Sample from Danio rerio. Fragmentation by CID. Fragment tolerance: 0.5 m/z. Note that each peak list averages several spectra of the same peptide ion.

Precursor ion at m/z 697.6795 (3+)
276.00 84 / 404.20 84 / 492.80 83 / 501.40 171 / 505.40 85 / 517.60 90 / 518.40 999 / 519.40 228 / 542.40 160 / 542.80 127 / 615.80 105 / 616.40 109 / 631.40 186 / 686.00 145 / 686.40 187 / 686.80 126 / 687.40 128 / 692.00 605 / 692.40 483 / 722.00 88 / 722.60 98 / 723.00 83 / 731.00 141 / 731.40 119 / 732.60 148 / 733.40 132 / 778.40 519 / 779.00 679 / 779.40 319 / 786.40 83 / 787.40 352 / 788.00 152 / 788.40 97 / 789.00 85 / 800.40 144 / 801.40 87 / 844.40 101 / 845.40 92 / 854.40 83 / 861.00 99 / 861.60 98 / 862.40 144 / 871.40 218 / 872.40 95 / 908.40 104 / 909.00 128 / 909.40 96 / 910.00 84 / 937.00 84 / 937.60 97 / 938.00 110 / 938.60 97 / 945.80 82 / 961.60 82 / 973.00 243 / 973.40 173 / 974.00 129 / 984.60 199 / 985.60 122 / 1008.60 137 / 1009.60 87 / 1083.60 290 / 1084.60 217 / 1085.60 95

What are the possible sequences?
1. AEDNADALALVFETLNQEK (confident, 99%)

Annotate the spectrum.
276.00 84 unassigned / 404.20 84 y3 / 492.80 83 b10²⁺ / 501.40 171 b5 or y4-NH3 / 505.40 85 unassigned / 517.60 90 unassigned / 518.40 999 y4 / 519.40 228 y4 M+1 / 542.40 160 b11²⁺ / 542.80 127 unassigned / 615.80 105 b12²⁺ / 616.40 109 unassigned / 631.40 186 y5 / 686.00 145 unassigned / 686.40 187 unassigned / 686.80 126 unassigned / 687.40 128 unassigned / 692.00 605 precursor-H2O³⁺ / 692.40 483 unassigned / 722.00 88 unassigned / 722.60 98 unassigned / 723.00 83 unassigned / 731.00 141 b14²⁺ / 731.40 119 unassigned / 732.60 148 y6 / 733.40 132 unassigned / 778.40 519 b15-H2O²⁺ / 779.00 679 unassigned / 779.40 319 unassigned / 786.40 83 unassigned / 787.40 352 b15²⁺ / 788.00 152 unassigned / 788.40 97 unassigned / 789.00 85 unassigned / 800.40 144 b8 / 801.40 87 b8 M+1 / 844.40 101 unassigned / 845.40 92 unassigned / 854.40 83 unassigned / 861.00 99 unassigned / 861.60 98 y7 / 862.40 144 unassigned / 871.40 218 b9 / 872.40 95 b9 M+1 / 908.40 104 unassigned / 909.00 128 unassigned / 909.40 96 unassigned / 910.00 84 unassigned / 937.00 84 unassigned / 937.60 97 unassigned / 938.00 110 unassigned / 938.60 97 unassigned / 945.80 82 unassigned / 961.60 82 unassigned / 973.00 243 b18²⁺ / 973.40 173 unassigned / 974.00 129 unassigned / 984.60 199 b10 / 985.60 122 b10 M+1 / 1008.60 137 y8 / 1009.60 87 y8 M+1 / 1083.60 290 b11 / 1084.60 217 b11 M+1 / 1085.60 95 unassigned

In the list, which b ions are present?
b8, b9, b10, b11, b12, b14, b15 and b18.

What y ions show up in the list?
y3, y4, y5, y6, y7 and y8.

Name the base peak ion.
The peak at m/z 518.40 is y4: the last 4 residues (NQEK), charge 1+.